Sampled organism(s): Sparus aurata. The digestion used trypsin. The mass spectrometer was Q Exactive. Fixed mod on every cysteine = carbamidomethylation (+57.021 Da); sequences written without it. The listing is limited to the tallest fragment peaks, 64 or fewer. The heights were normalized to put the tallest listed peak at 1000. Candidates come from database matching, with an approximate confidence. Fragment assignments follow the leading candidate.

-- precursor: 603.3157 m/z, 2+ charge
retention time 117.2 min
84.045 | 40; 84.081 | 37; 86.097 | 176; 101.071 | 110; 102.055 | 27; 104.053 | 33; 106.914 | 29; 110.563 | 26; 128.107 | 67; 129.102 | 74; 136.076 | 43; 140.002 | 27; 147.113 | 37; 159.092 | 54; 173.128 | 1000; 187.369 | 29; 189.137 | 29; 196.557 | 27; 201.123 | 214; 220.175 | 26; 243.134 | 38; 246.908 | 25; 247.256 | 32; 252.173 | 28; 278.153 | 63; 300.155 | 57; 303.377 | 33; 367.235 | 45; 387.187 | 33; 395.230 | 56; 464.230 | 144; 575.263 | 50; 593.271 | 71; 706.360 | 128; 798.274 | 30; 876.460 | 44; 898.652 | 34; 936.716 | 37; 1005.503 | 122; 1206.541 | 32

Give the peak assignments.
147.113 [y1+], 278.153 [y2+], 464.230 [y3+], 593.271 [y4+], 706.360 [y5+], 876.460 [y7+], 1005.503 [y8+], 201.123 [b2+], 387.187 [b4+], 129.102 [y1-H2O+], 575.263 [y4-H2O+], 173.128 [a2+], 243.134 [IE internal], 300.155 [EGI internal], 84.045 [imm. E-H2O], 84.081 [imm. K-NH3], 86.097 [imm. L/I], 102.055 [imm. E], 104.053 [imm. M], 159.092 [imm. W]

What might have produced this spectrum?
1. TVEGIIEWMK 99%

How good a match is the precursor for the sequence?
Calculated m/z: 603.3154; error: +0.5 ppm.

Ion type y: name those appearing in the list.
y1, y2, y3, y4, y5, y7 and y8.

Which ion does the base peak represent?
The peak at m/z 173.128 is a2+: the first 2 residues (TV), charge 1+, minus CO.

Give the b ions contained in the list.
b2 and b4.